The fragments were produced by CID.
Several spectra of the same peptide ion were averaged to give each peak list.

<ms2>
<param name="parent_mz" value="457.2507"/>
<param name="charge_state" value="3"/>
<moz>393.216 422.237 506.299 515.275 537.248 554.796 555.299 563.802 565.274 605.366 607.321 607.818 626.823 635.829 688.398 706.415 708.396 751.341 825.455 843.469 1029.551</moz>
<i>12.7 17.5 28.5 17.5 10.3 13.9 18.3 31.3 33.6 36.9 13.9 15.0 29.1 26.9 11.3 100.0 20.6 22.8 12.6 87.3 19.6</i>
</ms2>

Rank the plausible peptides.
1) VGSPWHTVLFAR	99%

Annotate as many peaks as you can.
y3+ (393.216), y7++ (422.237), y4+ (506.299), y8++ (515.275), y9-H2O++ (554.796), y9-NH3++ (555.299), y9++ (563.802), y5+ (605.366), y10++ (607.321), y10++ iso1 (607.818), y11-H2O++ (626.823), y11++ (635.829), y6-H2O+ (688.398), y6+ (706.415), y7-H2O+ (825.455), y7+ (843.469), y8+ (1029.551)

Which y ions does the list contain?
y3, y4, y5, y6, y7, y8, y9, y10 and y11.

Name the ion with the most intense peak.
m/z 706.415 = y6+; the last 6 residues (TVLFAR), charge 1+.

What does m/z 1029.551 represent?
That peak, m/z 1029.551, is y8+: the last 8 residues (WHTVLFAR), charge 1+.